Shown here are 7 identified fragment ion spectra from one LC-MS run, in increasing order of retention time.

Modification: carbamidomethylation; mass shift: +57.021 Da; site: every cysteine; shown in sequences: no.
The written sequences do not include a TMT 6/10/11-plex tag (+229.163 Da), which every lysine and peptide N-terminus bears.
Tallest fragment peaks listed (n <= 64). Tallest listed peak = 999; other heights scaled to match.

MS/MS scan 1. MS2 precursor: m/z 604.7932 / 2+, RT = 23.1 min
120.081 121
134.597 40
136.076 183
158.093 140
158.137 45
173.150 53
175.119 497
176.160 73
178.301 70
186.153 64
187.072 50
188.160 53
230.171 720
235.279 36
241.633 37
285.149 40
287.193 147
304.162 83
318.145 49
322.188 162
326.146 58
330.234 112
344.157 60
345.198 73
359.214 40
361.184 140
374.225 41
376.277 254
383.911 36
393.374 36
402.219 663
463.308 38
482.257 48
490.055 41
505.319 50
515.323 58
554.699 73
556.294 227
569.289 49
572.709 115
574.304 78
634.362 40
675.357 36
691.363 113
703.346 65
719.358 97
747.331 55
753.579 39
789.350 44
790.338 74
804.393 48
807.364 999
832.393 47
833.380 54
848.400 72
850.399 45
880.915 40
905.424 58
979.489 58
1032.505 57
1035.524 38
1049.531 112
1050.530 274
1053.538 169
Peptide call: GDPGYEGER
Assignment confidence: confident
Share of listed intensity explained: 59%; Protein's organism: Mus musculus
Fragment matches:
120.081 121 unknown
134.597 40 unknown
136.076 183 immonium Y
158.093 140 y1-NH3
158.137 45 unknown
173.150 53 unknown
175.119 497 y1
176.160 73 unknown
178.301 70 unknown
186.153 64 unknown
187.072 50 int EG
188.160 53 unknown
230.171 720 intact tag
235.279 36 unknown
241.633 37 unknown
285.149 40 unknown
287.193 147 b1
304.162 83 y2
318.145 49 y5-H2O++
322.188 162 unknown
326.146 58 unknown
330.234 112 unknown
344.157 60 y3-NH3
345.198 73 unknown
359.214 40 unknown
361.184 140 y3
374.225 41 a2
376.277 254 unknown
383.911 36 unknown
393.374 36 unknown
402.219 663 b2
463.308 38 unknown
482.257 48 unknown
490.055 41 unknown
505.319 50 unknown
515.323 58 unknown
554.699 73 unknown
556.294 227 b4
569.289 49 unknown
572.709 115 unknown
574.304 78 unknown
634.362 40 unknown
675.357 36 unknown
691.363 113 a5
703.346 65 unknown
719.358 97 b5
747.331 55 unknown
753.579 39 unknown
789.350 44 y7-H2O
790.338 74 y7-NH3
804.393 48 unknown
807.364 999 y7
832.393 47 unknown
833.380 54 unknown
848.400 72 b6
850.399 45 unknown
880.915 40 unknown
905.424 58 b7
979.489 58 unknown
1032.505 57 unknown
1035.524 38 unknown
1049.531 112 unknown
1050.530 274 unknown
1053.538 169 unknown

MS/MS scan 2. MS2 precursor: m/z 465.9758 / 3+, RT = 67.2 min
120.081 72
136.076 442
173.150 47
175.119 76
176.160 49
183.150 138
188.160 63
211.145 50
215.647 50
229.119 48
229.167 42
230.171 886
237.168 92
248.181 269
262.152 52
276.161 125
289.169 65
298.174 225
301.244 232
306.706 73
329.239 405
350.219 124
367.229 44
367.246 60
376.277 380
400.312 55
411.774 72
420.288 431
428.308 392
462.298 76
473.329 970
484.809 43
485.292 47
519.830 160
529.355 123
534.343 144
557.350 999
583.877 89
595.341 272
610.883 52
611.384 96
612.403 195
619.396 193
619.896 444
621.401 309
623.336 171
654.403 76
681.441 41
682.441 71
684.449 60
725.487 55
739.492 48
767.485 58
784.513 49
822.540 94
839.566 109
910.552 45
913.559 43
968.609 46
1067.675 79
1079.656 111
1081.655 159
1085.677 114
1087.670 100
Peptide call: VVEPIRPK
Assignment confidence: confident
Share of listed intensity explained: 60%; Protein's organism: Mus musculus
Fragment matches:
120.081 72 unknown
136.076 442 unknown
173.150 47 unknown
175.119 76 unknown
176.160 49 unknown
183.150 138 int PI-CO
188.160 63 unknown
211.145 50 int PI
215.647 50 unknown
229.119 48 int VE
229.167 42 unknown
230.171 886 intact tag
237.168 92 y2++
248.181 269 unknown
262.152 52 unknown
276.161 125 unknown
289.169 65 unknown
298.174 225 unknown
301.244 232 a1
306.706 73 y3-NH3++
329.239 405 b1
350.219 124 unknown
367.229 44 unknown
367.246 60 int PIR
376.277 380 y1
400.312 55 a2
411.774 72 y5-NH3++
420.288 431 y5++
428.308 392 b2
462.298 76 b6++
473.329 970 y2
484.809 43 y6++
485.292 47 unknown
519.830 160 unknown
529.355 123 a3
534.343 144 y7++
557.350 999 b3
583.877 89 unknown
595.341 272 unknown
610.883 52 unknown
611.384 96 unknown
612.403 195 y3-NH3
619.396 193 unknown
619.896 444 unknown
621.401 309 unknown
623.336 171 unknown
654.403 76 b4
681.441 41 unknown
682.441 71 unknown
684.449 60 unknown
725.487 55 y4-NH3
739.492 48 a5
767.485 58 b5
784.513 49 unknown
822.540 94 y5-NH3
839.566 109 y5
910.552 45 unknown
913.559 43 unknown
968.609 46 y6
1067.675 79 y7
1079.656 111 unknown
1081.655 159 unknown
1085.677 114 unknown
1087.670 100 unknown

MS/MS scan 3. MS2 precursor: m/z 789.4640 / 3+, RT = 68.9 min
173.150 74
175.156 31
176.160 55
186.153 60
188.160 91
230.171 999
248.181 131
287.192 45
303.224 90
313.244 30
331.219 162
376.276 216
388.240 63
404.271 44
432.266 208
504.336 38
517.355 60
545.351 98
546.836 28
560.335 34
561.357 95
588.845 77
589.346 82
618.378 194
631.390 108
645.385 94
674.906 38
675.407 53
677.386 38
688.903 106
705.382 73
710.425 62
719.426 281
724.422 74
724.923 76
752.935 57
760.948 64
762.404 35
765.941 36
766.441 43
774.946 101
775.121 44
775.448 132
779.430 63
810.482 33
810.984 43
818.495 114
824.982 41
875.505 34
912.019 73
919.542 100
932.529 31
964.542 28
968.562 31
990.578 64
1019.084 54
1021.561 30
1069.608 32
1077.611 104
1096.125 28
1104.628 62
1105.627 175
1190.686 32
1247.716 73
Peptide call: TTICGKGLSATVTGGQK
Assignment confidence: confident
Share of listed intensity explained: 69%; Protein's organism: Mus musculus
Fragment matches:
173.150 74 unknown
175.156 31 unknown
176.160 55 unknown
186.153 60 unknown
188.160 91 unknown
230.171 999 intact tag
248.181 131 unknown
287.192 45 unknown
303.224 90 a1
313.244 30 unknown
331.219 162 b1
376.276 216 y1
388.240 63 unknown
404.271 44 a2
432.266 208 b2
504.336 38 y2
517.355 60 a3
545.351 98 b3
546.836 28 unknown
560.335 34 b6++
561.357 95 y3
588.845 77 b7++
589.346 82 b7++ isotope
618.378 194 y4
631.390 108 unknown
645.385 94 b8++
674.906 38 unknown
675.407 53 unknown
677.386 38 a4
688.903 106 b9++
705.382 73 b4
710.425 62 unknown
719.426 281 y5
724.422 74 b10++
724.923 76 b10++ isotope
752.935 57 unknown
760.948 64 unknown
762.404 35 b5
765.941 36 b11-H2O++
766.441 43 b11-H2O++ isotope
774.946 101 b11++
775.121 44 unknown
775.448 132 b11++ isotope
779.430 63 unknown
810.482 33 unknown
810.984 43 unknown
818.495 114 y6
824.982 41 unknown
875.505 34 unknown
912.019 73 unknown
919.542 100 y7
932.529 31 unknown
964.542 28 unknown
968.562 31 unknown
990.578 64 y8
1019.084 54 unknown
1021.561 30 unknown
1069.608 32 unknown
1077.611 104 y9
1096.125 28 unknown
1104.628 62 unknown
1105.627 175 unknown
1190.686 32 y10
1247.716 73 y11

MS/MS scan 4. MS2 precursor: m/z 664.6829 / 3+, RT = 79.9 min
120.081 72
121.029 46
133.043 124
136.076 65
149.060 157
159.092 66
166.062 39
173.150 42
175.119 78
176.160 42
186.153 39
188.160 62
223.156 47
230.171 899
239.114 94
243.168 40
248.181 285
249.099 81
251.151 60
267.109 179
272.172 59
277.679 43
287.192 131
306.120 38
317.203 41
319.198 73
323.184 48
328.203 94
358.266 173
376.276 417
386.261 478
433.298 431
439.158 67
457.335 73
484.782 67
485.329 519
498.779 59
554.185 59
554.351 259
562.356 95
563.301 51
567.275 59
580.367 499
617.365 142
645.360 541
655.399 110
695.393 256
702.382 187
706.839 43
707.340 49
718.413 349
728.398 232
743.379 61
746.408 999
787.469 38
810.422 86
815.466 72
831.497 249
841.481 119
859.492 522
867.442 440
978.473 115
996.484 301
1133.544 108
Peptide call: GVVCTLHEGDDFGK
Assignment confidence: confident
Share of listed intensity explained: 81%; Protein's organism: Mus musculus
Fragment matches:
120.081 72 immonium F
121.029 46 unknown
133.043 124 immonium C(cam)
136.076 65 unknown
149.060 157 unknown
159.092 66 unknown
166.062 39 unknown
173.150 42 unknown
175.119 78 unknown
176.160 42 unknown
186.153 39 unknown
188.160 62 unknown
223.156 47 int LH-CO
230.171 899 intact tag
239.114 94 int HE-CO
243.168 40 unknown
248.181 285 unknown
249.099 81 int HE-H2O
251.151 60 int LH
267.109 179 int HE
272.172 59 unknown
277.679 43 unknown
287.192 131 b1
306.120 38 unknown
317.203 41 unknown
319.198 73 unknown
323.184 48 unknown
328.203 94 unknown
358.266 173 a2
376.276 417 y1
386.261 478 b2
433.298 431 y2
439.158 67 int HEGD
457.335 73 a3
484.782 67 unknown
485.329 519 b3
498.779 59 b7++
554.185 59 unknown
554.351 259 unknown
562.356 95 y3-H2O
563.301 51 b8++
567.275 59 y8++
580.367 499 y3
617.365 142 a4
645.360 541 b4
655.399 110 unknown
695.393 256 y4
702.382 187 unknown
706.839 43 b11++
707.340 49 b11++ isotope
718.413 349 a5
728.398 232 b5-H2O
743.379 61 unknown
746.408 999 b5
787.469 38 unknown
810.422 86 y5
815.466 72 unknown
831.497 249 a6
841.481 119 b6-H2O
859.492 522 b6
867.442 440 y6
978.473 115 y7-H2O
996.484 301 y7
1133.544 108 y8

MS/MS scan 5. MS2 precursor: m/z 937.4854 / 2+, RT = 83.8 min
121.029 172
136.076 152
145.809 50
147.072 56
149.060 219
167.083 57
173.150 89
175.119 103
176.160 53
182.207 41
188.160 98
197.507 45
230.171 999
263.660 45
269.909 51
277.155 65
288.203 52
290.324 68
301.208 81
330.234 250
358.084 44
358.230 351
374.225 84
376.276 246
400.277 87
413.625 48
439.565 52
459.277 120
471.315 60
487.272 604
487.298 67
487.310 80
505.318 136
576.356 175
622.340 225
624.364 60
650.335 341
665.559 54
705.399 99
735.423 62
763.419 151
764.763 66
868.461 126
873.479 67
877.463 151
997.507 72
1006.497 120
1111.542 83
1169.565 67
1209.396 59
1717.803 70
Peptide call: QEYLNEYEAEK
Assignment confidence: confident
Share of listed intensity explained: 69%; Protein's organism: Mus musculus
Fragment matches:
121.029 172 unknown
136.076 152 immonium Y
145.809 50 unknown
147.072 56 unknown
149.060 219 unknown
167.083 57 unknown
173.150 89 unknown
175.119 103 unknown
176.160 53 unknown
182.207 41 unknown
188.160 98 unknown
197.507 45 unknown
230.171 999 intact tag
263.660 45 unknown
269.909 51 unknown
277.155 65 int YL
288.203 52 unknown
290.324 68 unknown
301.208 81 unknown
330.234 250 a1
358.084 44 unknown
358.230 351 b1
374.225 84 unknown
376.276 246 y1
400.277 87 unknown
413.625 48 unknown
439.565 52 unknown
459.277 120 a2
471.315 60 unknown
487.272 604 b2
487.298 67 unknown
487.310 80 y2-H2O
505.318 136 y2
576.356 175 y3
622.340 225 a3
624.364 60 unknown
650.335 341 b3
665.559 54 unknown
705.399 99 y4
735.423 62 a4
763.419 151 b4
764.763 66 unknown
868.461 126 y5
873.479 67 unknown
877.463 151 b5
997.507 72 y6
1006.497 120 b6
1111.542 83 y7
1169.565 67 b7
1209.396 59 unknown
1717.803 70 unknown

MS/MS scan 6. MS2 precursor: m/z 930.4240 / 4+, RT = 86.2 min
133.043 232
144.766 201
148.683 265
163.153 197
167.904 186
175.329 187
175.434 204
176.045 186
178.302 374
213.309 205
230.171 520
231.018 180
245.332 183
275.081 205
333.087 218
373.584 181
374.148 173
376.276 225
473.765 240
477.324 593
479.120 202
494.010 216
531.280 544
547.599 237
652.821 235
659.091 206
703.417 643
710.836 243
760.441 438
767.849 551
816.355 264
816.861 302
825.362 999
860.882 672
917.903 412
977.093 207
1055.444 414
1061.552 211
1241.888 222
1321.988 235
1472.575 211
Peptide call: DKEDDGGEDDDANCNLICGDEYGPETK
Assignment confidence: probable
Share of listed intensity explained: 59%; Protein's organism: Mus musculus
Fragment matches:
133.043 232 immonium C(cam)
144.766 201 unknown
148.683 265 unknown
163.153 197 unknown
167.904 186 unknown
175.329 187 unknown
175.434 204 unknown
176.045 186 unknown
178.302 374 unknown
213.309 205 unknown
230.171 520 intact tag
231.018 180 unknown
245.332 183 unknown
275.081 205 int NC
333.087 218 int CGD
373.584 181 unknown
374.148 173 unknown
376.276 225 y1
473.765 240 b4++
477.324 593 y2
479.120 202 unknown
494.010 216 unknown
531.280 544 b5++
547.599 237 unknown
652.821 235 b8++
659.091 206 unknown
703.417 643 y4
710.836 243 unknown
760.441 438 y5
767.849 551 b10++
816.355 264 b11-H2O++
816.861 302 b11-H2O++ isotope
825.362 999 b11++
860.882 672 b12++
917.903 412 b13++
977.093 207 unknown
1055.444 414 unknown
1061.552 211 b5
1241.888 222 unknown
1321.988 235 unknown
1472.575 211 unknown

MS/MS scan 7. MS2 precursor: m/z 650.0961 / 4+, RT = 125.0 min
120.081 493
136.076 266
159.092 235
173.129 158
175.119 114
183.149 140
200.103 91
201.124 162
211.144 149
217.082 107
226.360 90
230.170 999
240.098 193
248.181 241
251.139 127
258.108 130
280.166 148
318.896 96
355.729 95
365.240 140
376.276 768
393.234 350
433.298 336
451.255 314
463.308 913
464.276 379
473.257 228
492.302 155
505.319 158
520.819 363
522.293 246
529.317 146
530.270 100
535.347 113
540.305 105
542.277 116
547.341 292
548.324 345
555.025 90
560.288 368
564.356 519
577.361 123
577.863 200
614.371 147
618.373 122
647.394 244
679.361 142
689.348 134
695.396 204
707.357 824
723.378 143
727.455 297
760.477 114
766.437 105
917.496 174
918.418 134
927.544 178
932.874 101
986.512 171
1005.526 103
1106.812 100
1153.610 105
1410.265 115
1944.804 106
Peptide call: QDSFPISLEQAVTDAAMTSK
Assignment confidence: probable
Share of listed intensity explained: 44%; Protein's organism: Mus musculus
Fragment matches:
120.081 493 immonium F
136.076 266 unknown
159.092 235 unknown
173.129 158 unknown
175.119 114 unknown
183.149 140 unknown
200.103 91 unknown
201.124 162 unknown
211.144 149 unknown
217.082 107 unknown
226.360 90 unknown
230.170 999 intact tag
240.098 193 unknown
248.181 241 unknown
251.139 127 unknown
258.108 130 int DAA
280.166 148 unknown
318.896 96 unknown
355.729 95 unknown
365.240 140 unknown
376.276 768 y1
393.234 350 unknown
433.298 336 unknown
451.255 314 unknown
463.308 913 y2
464.276 379 unknown
473.257 228 b2
492.302 155 unknown
505.319 158 unknown
520.819 363 unknown
522.293 246 unknown
529.317 146 unknown
530.270 100 unknown
535.347 113 unknown
540.305 105 int PISLE
542.277 116 b3-H2O
547.341 292 unknown
548.324 345 unknown
555.025 90 unknown
560.288 368 b3
564.356 519 y3
577.361 123 unknown
577.863 200 unknown
614.371 147 unknown
618.373 122 unknown
647.394 244 unknown
679.361 142 a4
689.348 134 b4-H2O
695.396 204 y4
707.357 824 b4
723.378 143 unknown
727.455 297 unknown
760.477 114 unknown
766.437 105 y5
917.496 174 b6
918.418 134 unknown
927.544 178 unknown
932.874 101 unknown
986.512 171 b7-H2O
1005.526 103 unknown
1106.812 100 unknown
1153.610 105 unknown
1410.265 115 unknown
1944.804 106 unknown

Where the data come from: The sample under study is from Mus musculus. Experimental condition: material: spinal cord, Triton X-100 insoluble fraction; extract: 0.5% Triton X-100 insoluble fraction. Proteolysis: trypsin. Instrument | Orbitrap Fusion Lumos.